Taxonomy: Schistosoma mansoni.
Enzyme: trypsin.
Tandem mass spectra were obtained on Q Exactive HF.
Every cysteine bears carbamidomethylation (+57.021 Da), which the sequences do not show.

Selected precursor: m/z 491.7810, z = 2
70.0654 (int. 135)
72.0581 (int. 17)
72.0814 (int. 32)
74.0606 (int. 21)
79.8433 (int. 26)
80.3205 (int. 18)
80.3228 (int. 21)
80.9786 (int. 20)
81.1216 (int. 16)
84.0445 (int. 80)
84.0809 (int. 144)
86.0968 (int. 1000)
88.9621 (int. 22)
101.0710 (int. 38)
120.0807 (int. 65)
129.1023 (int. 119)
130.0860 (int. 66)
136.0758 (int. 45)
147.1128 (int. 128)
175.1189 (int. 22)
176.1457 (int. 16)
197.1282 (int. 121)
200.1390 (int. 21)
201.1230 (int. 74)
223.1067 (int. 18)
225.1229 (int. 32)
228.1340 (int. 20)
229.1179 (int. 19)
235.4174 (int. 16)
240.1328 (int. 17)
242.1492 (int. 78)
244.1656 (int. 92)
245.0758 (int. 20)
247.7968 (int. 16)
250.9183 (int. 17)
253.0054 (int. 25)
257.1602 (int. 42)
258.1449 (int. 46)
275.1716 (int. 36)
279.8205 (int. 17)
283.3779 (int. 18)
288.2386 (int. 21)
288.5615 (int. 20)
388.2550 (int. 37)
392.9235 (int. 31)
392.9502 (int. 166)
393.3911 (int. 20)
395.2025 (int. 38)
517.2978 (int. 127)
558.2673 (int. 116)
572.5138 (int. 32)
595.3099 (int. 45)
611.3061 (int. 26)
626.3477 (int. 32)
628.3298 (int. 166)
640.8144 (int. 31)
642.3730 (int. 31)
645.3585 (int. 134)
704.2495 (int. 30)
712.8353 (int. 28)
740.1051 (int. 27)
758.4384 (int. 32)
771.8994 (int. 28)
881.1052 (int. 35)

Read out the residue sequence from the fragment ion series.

With m/z 491.7810 and charge 2+, the precursor has a neutral mass of 981.547 Da.

y ions in order from the C-terminus, measured from water plus a proton (19.018):
y1 147.1128: +128.0950 = K
y2 275.1716: +128.0588 = Q
y3 388.2550: +113.0834 = L/I
y4 517.2978: +129.0428 = E
y5 645.3585: +128.0607 = Q
y6 758.4384: +113.0799 = L/I
Mass difference, last y ion to MH+: 224.12 = unidentified residues

Reading the b ions from the N-terminus, with a proton (1.007) as the start:
b? 225.1229: +224.1156 = unidentified residues
b? 595.3099: +370.1870 = unidentified residues
The gap from the last b ion to the whole peptide (MH+, less water) is 369.23, which corresponds to unidentified residues

Putting the steps together: <224.1156>LQELQK. This is not a full sequence. Leu and Ile weigh the same, so both are written L.

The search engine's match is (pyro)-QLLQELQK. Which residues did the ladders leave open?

- (pyro)-QL: calculated 224.116, observed 224.1156
Calculated mass 981.549 Da; observed 981.547 Da.

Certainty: confident, 99%
Fragment matches: [(84.0445, "a1"), (84.0809, "imm. K-NH3"), (86.0968, "imm. L/I"), (101.0710, "imm. Q"), (129.1023, "y1-H2O"), (130.0860, "y1-NH3"), (147.1128, "y1"), (197.1282, "a2"), (225.1229, "b2"), (242.1492, "internal LQ"), (257.1602, "y2-H2O"), (258.1449, "y2-NH3"), (275.1716, "y2"), (388.2550, "y3"), (517.2978, "y4"), (595.3099, "b5"), (628.3298, "y5-NH3"), (645.3585, "y5"), (758.4384, "y6")]